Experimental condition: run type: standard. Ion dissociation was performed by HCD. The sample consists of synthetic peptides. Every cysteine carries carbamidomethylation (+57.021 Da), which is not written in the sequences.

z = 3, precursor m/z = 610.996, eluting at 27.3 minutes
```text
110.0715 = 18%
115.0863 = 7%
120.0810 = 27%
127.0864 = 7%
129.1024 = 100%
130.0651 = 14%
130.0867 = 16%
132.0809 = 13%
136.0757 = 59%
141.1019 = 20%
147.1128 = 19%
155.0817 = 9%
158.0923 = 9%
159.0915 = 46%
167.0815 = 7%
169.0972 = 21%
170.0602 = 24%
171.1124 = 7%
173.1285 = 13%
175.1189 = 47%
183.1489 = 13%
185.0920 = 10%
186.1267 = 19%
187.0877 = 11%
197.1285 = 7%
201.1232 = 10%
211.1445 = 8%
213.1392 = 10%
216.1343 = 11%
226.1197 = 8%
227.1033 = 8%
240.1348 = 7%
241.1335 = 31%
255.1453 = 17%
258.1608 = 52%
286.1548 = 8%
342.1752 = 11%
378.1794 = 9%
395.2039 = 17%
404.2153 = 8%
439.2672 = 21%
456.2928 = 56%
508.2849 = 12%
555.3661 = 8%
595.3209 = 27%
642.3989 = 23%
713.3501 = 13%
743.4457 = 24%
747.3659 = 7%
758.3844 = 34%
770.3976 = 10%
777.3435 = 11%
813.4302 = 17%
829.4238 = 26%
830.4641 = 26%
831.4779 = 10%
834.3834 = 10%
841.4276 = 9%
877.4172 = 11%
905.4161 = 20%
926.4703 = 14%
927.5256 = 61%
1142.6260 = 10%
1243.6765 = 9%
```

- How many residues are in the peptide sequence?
  17 residues.

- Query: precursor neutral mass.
  By the relation M = (m/z − 1.00728) × 3, M is 1829.966 Da.

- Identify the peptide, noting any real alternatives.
  WVSSKTSQPSTSVPLAR (firm)

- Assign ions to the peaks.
  175.1189 y1, 456.2928 y4, 555.3661 y5, 642.3989 y6, 743.4457 y7, 830.4641 y8, 927.5256 y9, 1142.6260 y11, 1243.6765 y12, 286.1548 b2, 158.0923 y1-NH3, 439.2672 y4-NH3, 758.3844 b7-H2O, 258.1608 a2, 404.2153 internal SSKT, 159.0915 immonium W